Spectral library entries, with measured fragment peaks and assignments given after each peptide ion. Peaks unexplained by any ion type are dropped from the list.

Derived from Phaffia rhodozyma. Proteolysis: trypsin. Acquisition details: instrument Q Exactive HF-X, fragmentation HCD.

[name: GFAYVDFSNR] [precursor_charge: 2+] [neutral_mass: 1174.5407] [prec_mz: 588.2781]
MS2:
120.081 / 652 <immonium F>, 136.076 / 519 <immonium Y>,
175.119 / 277 <y1>, 177.102 / 764 <a2>,
205.097 / 999 <b2>, 207.113 / 302 <internal-AY-CO>,
235.108 / 186 <internal-AY>, 235.144 / 121 <internal-YV-CO>,
263.139 / 111 <internal-YV>, 276.134 / 695 <b3>,
523.263 / 571 <y4>, 638.289 / 750 <y5>,
737.357 / 786 <y6>, 900.421 / 512 <y7>,
971.456 / 389 <y8>
Match confidence: firm, 99%